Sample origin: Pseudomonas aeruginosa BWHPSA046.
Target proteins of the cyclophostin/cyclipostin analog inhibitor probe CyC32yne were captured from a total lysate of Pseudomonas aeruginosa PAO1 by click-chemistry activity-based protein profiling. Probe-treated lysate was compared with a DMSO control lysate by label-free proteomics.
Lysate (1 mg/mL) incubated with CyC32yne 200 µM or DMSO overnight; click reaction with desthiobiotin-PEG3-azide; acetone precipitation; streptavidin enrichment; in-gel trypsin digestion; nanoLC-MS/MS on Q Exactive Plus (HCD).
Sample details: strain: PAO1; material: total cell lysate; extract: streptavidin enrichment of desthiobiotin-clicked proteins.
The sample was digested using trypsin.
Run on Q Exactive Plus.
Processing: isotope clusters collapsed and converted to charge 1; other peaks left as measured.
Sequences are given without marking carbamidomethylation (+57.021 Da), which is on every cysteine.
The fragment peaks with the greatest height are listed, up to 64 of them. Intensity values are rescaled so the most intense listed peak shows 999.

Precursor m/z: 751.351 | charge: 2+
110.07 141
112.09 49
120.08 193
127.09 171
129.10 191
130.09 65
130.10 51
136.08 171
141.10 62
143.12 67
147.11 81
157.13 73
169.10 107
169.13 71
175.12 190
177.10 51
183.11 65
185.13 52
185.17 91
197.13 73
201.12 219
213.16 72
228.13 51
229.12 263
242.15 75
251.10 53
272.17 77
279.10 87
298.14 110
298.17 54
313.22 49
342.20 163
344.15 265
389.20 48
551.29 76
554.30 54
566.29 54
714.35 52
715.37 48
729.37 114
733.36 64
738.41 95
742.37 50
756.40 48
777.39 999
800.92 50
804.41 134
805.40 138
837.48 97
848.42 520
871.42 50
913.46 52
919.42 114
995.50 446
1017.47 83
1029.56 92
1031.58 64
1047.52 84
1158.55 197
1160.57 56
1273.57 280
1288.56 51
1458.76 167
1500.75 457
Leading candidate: VEDYFAPETFQR - 0.99
PTMs: none; Theoretical neutral mass: 1500.6885 Da; Explained intensity: 52%; Cleavages seen: 7 of 11; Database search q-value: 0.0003; Observed mass: 1500.687 Da; Order taken from the database: V1-E2, P7-E8, T9-Q11
Assigned peaks: y1+ 175.12 | y4+ 551.29 | y6+ 777.39 | y6++ 389.20 | y7+ 848.42 | y8+ 995.50 | y9+ 1158.55 | y10+ 1273.57 | b2+ 229.12 | b3+ 344.15 | a2+ 201.12 | int(AP-CO) 141.10 | int(AP) 169.10 | int(DY-CO) 251.10 | int(DY) 279.10 | int(APE) 298.14 | imm R-NH3 112.09 | imm F 120.08 | imm Y 136.08